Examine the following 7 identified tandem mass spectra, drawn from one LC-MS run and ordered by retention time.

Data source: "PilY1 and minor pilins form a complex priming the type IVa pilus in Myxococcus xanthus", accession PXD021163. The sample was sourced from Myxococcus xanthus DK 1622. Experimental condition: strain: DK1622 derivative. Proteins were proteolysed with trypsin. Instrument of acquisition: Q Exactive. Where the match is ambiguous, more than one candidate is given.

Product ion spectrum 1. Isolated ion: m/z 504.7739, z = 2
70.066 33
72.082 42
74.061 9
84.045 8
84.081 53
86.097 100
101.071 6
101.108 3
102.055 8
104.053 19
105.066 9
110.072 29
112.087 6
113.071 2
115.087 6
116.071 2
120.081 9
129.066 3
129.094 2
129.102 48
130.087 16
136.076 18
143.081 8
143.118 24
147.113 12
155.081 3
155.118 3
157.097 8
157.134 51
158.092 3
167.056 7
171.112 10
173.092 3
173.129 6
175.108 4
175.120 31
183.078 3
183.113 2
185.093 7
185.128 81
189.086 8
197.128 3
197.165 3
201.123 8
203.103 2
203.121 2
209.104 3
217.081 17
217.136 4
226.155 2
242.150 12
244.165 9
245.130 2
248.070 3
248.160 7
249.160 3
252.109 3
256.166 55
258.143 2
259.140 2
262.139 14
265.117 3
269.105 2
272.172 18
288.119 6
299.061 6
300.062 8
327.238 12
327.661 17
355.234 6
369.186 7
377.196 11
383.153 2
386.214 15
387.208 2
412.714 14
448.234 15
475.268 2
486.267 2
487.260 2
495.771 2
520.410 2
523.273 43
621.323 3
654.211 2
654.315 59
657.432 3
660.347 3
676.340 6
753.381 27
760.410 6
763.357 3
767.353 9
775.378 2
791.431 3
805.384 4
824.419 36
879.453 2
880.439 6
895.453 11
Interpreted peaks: 175.120 -> y1, 272.172 -> y2, 386.214 -> y3, 523.273 -> y4, 262.139 -> y4^2, 654.315 -> y5, 327.661 -> y5^2, 753.381 -> y6, 377.196 -> y6^2, 824.419 -> y7, 412.714 -> y7^2, 895.453 -> y8, 448.234 -> y8^2, 185.128 -> b2, 256.166 -> b3, 355.234 -> b4, 369.186 -> b7^2, 158.092 -> y1-NH3, 157.134 -> a2, 327.238 -> a4, 495.771 -> parent-H2O^2, 115.087 -> internal-AA-CO, 143.081 -> internal-AA, 143.118 -> internal-AV-CO, 171.112 -> internal-AV, 242.150 -> internal-AAV, 252.109 -> internal-HN, 269.105 -> internal-MH, 70.066 -> immonium P, 72.082 -> immonium V, 86.097 -> immonium L/I, 104.053 -> immonium M, 110.072 -> immonium H, 112.087 -> immonium R-NH3
Call: LAAVMHNPR
Confidence: almost certain
Lower-ranked matches: none close
Share of listed intensity explained: 66%; Measured neutral mass: 1007.533 Da

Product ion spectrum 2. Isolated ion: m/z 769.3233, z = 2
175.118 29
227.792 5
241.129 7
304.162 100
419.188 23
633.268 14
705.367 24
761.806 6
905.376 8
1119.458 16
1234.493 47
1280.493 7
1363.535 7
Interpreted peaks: 175.118 -> y1, 304.162 -> y2, 419.188 -> y3, 905.376 -> y7, 1280.493 -> y10, 633.268 -> b5, 1119.458 -> b9, 1234.493 -> b10, 1363.535 -> b11, 241.129 -> b2-NH3
Call: TRMEDEELDDER
Confidence: highly likely
Lower-ranked matches: none close
Share of listed intensity explained: 88%; Measured neutral mass: 1536.632 Da

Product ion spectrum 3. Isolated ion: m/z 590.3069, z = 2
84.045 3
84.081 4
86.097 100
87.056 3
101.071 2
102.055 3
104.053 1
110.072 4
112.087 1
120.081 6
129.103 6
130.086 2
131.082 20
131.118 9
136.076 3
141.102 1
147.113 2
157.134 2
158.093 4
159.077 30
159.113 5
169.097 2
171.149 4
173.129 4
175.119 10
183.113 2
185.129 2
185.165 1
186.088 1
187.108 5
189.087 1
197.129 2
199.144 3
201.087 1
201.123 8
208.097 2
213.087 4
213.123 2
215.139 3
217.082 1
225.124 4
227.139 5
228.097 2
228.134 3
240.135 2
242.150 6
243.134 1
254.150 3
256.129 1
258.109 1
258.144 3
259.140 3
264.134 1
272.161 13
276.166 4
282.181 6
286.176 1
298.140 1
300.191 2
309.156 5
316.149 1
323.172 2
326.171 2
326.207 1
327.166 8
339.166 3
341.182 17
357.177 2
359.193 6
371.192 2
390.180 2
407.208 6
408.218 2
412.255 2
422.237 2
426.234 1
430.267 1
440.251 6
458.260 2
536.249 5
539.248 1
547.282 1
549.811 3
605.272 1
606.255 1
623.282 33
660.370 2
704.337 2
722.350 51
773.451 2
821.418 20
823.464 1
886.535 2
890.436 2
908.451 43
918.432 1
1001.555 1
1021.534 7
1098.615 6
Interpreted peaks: 175.119 -> y1, 276.166 -> y2, 407.208 -> y3, 536.249 -> y4, 623.282 -> y5, 722.350 -> y6, 821.418 -> y7, 908.451 -> y8, 1021.534 -> y9, 159.077 -> b2, 272.161 -> b3, 359.193 -> b4, 458.260 -> b5, 158.093 -> y1-NH3, 259.140 -> y2-NH3, 390.180 -> y3-NH3, 605.272 -> y5-H2O, 606.255 -> y5-NH3, 704.337 -> y6-H2O, 890.436 -> y8-H2O, 254.150 -> b3-H2O, 341.182 -> b4-H2O, 440.251 -> b5-H2O, 131.082 -> a2, 430.267 -> a5, 157.134 -> internal-AL-CO, 159.113 -> internal-SV-CO, 169.097 -> internal-SV-H2O, 171.149 -> internal-VV-CO, 173.129 -> internal-LS-CO, 183.113 -> internal-LS-H2O, 185.129 -> internal-AL, 187.108 -> internal-SV, 189.087 -> internal-SE-CO, 199.144 -> internal-VV, 201.123 -> internal-LS, 217.082 -> internal-SE, 282.181 -> internal-LSV-H2O, 286.176 -> internal-SVV, 298.140 -> internal-VSE-H2O, 300.191 -> internal-LSV, 316.149 -> internal-VSE, 84.045 -> immonium E-H2O, 86.097 -> immonium L/I, 102.055 -> immonium E, 104.053 -> immonium M, 112.087 -> immonium R-NH3
Call: SALSVVSEMTR
Confidence: almost certain
Lower-ranked matches: none close
Share of listed intensity explained: 76%; Measured neutral mass: 1178.599 Da

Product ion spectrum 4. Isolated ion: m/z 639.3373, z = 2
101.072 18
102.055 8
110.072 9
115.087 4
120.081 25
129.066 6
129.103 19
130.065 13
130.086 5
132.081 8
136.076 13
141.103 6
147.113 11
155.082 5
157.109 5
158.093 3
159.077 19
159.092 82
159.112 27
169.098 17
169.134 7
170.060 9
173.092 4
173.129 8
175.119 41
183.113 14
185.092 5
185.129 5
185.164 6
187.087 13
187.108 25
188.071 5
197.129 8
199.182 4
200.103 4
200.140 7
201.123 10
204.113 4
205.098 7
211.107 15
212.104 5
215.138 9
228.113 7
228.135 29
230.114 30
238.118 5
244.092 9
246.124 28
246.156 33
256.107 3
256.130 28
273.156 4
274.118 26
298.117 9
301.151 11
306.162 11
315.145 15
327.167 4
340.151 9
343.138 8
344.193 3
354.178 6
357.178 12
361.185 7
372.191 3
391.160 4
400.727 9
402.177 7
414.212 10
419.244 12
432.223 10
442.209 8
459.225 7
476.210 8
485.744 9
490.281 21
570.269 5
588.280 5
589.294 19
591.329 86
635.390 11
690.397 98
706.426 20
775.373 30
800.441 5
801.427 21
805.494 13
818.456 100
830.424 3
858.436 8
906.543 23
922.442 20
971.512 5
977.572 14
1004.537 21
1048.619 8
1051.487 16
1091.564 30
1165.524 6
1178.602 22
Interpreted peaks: 175.119 -> y1, 306.162 -> y2, 419.244 -> y3, 490.281 -> y4, 591.329 -> y5, 690.397 -> y6, 818.456 -> y7, 1004.537 -> y8, 1091.564 -> y9, 1178.602 -> y10, 187.108 -> b2, 588.280 -> b5, 157.109 -> y1-H2O, 158.093 -> y1-NH3, 800.441 -> y7-H2O, 801.427 -> y7-NH3, 400.727 -> y7-H2O^2, 169.098 -> b2-H2O, 256.130 -> b3-H2O, 442.209 -> b4-H2O, 570.269 -> b5-H2O, 159.112 -> a2, 155.082 -> internal-TA-H2O, 173.092 -> internal-TA, 173.129 -> internal-VT-CO, 183.113 -> internal-VT-H2O, 185.129 -> internal-AL, 200.140 -> internal-QV-CO, 201.123 -> internal-VT, 228.135 -> internal-QV, 246.124 -> internal-SW-CO, 256.107 -> internal-SW-H2O, 274.118 -> internal-SW, 315.145 -> internal-WQ, 402.177 -> internal-SWQ, 414.212 -> internal-WQV, 101.072 -> immonium Q, 159.092 -> immonium W
Call: VSSWQVTALMR
Confidence: almost certain
Lower-ranked matches: none close
Share of listed intensity explained: 57%; Measured neutral mass: 1276.660 Da

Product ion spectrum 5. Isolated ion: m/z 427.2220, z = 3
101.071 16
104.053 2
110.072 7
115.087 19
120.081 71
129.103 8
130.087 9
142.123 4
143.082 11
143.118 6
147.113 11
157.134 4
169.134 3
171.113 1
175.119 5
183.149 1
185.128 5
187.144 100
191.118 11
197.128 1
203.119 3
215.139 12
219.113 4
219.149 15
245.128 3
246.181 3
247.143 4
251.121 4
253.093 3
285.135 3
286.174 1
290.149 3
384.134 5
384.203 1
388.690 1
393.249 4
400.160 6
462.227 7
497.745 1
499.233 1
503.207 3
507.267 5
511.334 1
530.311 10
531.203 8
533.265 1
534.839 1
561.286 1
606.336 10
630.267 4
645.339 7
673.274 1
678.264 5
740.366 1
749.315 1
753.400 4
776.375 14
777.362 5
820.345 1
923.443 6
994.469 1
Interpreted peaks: 147.113 -> y1, 246.181 -> y2, 393.249 -> y3, 197.128 -> y3^2, 530.311 -> y4, 645.339 -> y5, 776.375 -> y6, 388.690 -> y6^2, 923.443 -> y7, 462.227 -> y7^2, 994.469 -> y8, 497.745 -> y8^2, 533.265 -> y9^2, 215.139 -> b2, 286.174 -> b3, 129.103 -> y1-H2O, 130.087 -> y1-NH3, 187.144 -> a2, 115.087 -> internal-AA-CO, 143.082 -> internal-AA, 157.134 -> internal-LA-CO, 185.128 -> internal-LA, 191.118 -> internal-AF-CO, 219.113 -> internal-AF, 219.149 -> internal-FV-CO, 247.143 -> internal-FV, 253.093 -> internal-DH, 285.135 -> internal-HF, 290.149 -> internal-AAF, 384.134 -> internal-MDH, 384.203 -> internal-HFV, 400.160 -> internal-DHF, 499.233 -> internal-DHFV, 531.203 -> internal-FMDH, 104.053 -> immonium M, 110.072 -> immonium H, 120.081 -> immonium F
Call: TLAAFMDHFVK
Confidence: almost certain
Lower-ranked matches: none close
Share of listed intensity explained: 81%; Measured neutral mass: 1278.644 Da

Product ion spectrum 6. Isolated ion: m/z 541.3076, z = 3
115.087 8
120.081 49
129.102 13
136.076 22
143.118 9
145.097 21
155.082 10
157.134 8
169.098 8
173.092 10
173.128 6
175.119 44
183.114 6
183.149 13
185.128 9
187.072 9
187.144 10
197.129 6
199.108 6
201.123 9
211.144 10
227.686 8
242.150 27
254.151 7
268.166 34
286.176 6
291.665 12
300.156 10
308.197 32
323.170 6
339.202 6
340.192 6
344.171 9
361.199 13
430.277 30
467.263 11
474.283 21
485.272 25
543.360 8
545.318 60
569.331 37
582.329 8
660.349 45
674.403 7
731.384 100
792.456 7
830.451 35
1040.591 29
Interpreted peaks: 175.119 -> y1, 361.199 -> y2, 474.283 -> y3, 545.318 -> y4, 660.349 -> y5, 731.384 -> y6, 830.451 -> y7, 1040.591 -> y9, 569.331 -> y10^2, 173.092 -> b2, 286.176 -> b3, 485.272 -> b6, 582.329 -> b7, 792.456 -> b9, 344.171 -> y2-NH3, 155.082 -> b2-H2O, 268.166 -> b3-H2O, 339.202 -> b4-H2O, 467.263 -> b6-H2O, 145.097 -> a2, 157.134 -> internal-LA-CO, 169.098 -> internal-AP, 183.149 -> internal-PL-CO, 185.128 -> internal-LA, 187.072 -> internal-AD, 211.144 -> internal-PL, 242.150 -> internal-LAG, 300.156 -> internal-DAI, 308.197 -> internal-PPL, 323.170 -> internal-GAPP
Call: ATLAGAPPLVADAIWR
Confidence: almost certain
Lower-ranked matches: none close
Share of listed intensity explained: 75%; Measured neutral mass: 1620.901 Da

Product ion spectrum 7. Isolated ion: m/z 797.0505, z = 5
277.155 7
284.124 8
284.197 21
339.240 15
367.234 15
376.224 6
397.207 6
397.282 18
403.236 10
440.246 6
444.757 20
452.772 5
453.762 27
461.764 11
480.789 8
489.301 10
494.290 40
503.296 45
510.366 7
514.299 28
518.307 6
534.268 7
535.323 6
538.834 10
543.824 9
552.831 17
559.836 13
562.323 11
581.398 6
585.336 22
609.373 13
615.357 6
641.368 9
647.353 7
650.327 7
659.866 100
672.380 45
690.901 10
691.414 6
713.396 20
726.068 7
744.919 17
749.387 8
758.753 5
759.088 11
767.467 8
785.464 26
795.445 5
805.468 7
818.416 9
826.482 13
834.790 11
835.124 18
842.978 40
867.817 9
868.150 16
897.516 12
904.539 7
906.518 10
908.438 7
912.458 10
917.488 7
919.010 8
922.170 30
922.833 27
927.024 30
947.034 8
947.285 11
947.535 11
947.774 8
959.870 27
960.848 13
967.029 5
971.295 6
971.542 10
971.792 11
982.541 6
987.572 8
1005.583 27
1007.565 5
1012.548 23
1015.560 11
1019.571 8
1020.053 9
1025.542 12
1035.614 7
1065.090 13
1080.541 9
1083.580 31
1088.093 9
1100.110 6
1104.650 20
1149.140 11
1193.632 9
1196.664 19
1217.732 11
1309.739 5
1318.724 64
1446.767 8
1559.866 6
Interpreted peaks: 615.357 -> y6, 672.380 -> y7, 785.464 -> y8, 461.764 -> y9^2, 1035.614 -> y10, 518.307 -> y10^2, 1318.724 -> y13, 659.866 -> y13^2, 440.246 -> y13^3, 744.919 -> y15^2, 842.978 -> y17^2, 562.323 -> y17^3, 927.024 -> y19^2, 1019.571 -> y21^2, 1088.093 -> y22^2, 758.753 -> y23^3, 834.790 -> y25^3, 867.817 -> y26^3, 922.170 -> y27^3, 959.870 -> y28^3, 367.234 -> b4, 904.539 -> b9, 452.772 -> b9^2, 1005.583 -> b10, 503.296 -> b10^2, 1104.650 -> b11, 552.831 -> b11^2, 1217.732 -> b12, 609.373 -> b12^2, 690.901 -> b13^2, 1065.090 -> b20^2, 1149.140 -> b22^2, 982.541 -> y20-NH3^2, 987.572 -> b10-H2O, 494.290 -> b10-H2O^2, 543.824 -> b11-H2O^2, 339.240 -> a4, 277.155 -> internal-LY, 284.124 -> internal-PGE, 376.224 -> internal-VLY, 397.207 -> internal-IPGE, 534.268 -> internal-PGELH, 535.323 -> internal-PAPVGI, 647.353 -> internal-PGELHI, 759.088 -> y23^3 13C, 835.124 -> y25^3 13C, 868.150 -> y26^3 13C
Call: VPIGRPVANTVLYVLDVHGQPAPVGIPGELHIGGVQVGR
Confidence: almost certain
Lower-ranked matches: none close
Share of listed intensity explained: 58%; Measured neutral mass: 3980.216 Da